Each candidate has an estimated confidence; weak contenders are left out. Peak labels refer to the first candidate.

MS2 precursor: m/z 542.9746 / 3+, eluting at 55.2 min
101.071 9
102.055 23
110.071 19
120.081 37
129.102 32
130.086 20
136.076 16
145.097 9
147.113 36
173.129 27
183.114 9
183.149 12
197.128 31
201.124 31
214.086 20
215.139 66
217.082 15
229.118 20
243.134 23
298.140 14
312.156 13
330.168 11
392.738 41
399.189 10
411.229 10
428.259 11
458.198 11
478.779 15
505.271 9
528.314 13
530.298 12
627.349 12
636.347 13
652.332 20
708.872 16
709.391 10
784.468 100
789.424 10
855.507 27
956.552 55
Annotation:
101.071: Q immonium
102.055: a1
129.102: y1-H2O
130.086: y1-NH3
147.113: y1
173.129: internal-TV-CO
183.114: internal-TV-H2O
201.124: internal-TV
215.139: a2
217.082: internal-DT
229.118: internal-LD
243.134: b2
312.156: internal-LDT-H2O
330.168: internal-LDT
392.738: y6(2+)
428.259: y7(2+)
478.779: y8(2+)
528.314: y9(2+)
636.347: y11(2+)
784.468: y6
855.507: y7
956.552: y8
Likeliest peptide: ELLDTVTAPQK(cam)NLK - 70%

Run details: Sample from Homo sapiens. Digestion: trypsin. The technique used to fragment the peptides was HCD.